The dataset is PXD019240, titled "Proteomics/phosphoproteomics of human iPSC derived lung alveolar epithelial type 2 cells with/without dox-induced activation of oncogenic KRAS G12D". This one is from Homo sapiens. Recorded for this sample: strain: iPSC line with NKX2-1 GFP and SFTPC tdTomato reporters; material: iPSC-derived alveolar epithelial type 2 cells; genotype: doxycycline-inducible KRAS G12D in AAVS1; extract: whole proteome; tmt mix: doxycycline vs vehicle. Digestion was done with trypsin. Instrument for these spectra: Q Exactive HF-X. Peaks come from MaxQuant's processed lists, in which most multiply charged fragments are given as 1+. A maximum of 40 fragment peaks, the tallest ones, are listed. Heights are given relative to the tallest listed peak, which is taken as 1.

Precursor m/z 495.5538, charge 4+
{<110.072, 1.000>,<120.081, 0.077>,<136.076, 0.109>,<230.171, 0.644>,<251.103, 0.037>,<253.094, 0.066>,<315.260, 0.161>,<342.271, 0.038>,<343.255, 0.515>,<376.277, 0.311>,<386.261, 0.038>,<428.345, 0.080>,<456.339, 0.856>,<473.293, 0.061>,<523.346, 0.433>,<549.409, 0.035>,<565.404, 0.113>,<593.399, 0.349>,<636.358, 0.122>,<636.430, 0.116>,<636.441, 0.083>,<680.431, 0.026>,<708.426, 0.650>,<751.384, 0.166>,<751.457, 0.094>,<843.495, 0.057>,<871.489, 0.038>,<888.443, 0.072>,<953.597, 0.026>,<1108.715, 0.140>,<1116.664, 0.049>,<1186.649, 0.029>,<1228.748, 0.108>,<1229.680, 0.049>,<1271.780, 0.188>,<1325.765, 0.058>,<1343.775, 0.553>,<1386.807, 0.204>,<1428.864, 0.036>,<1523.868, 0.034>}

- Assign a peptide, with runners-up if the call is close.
  [TMT6plex]-IIHDYK[TMT6plex]DIFK[TMT6plex] [secure, 99%]

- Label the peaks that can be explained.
  110.07 (imm H); 120.08 (imm F); 136.08 (imm Y); 230.17 (intact tag); 253.09 (internal-HD); 315.26 (a1); 343.26 (b1); 376.28 (y1); 428.35 (a2); 456.34 (b2); 473.29 (internal-K[TMT6plex]D); 523.35 (y2); 565.40 (a3); 593.40 (b3); 636.36 (internal-DYK[TMT6plex]); 636.43 (y3); 680.43 (a4); 708.43 (b4); 751.38 (internal-DYK[TMT6plex]D); 751.46 (y4); 843.50 (a5); 871.49 (b5); 1108.72 (y5); 1228.75 (b6); 1271.78 (y6); 1325.77 (b7-H2O); 1343.78 (b7); 1386.81 (y7); 1523.87 (y8)

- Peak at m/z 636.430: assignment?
  The peak at m/z 636.430 belongs to y3, i.e. the last 3 residues (IFK), charge 1+.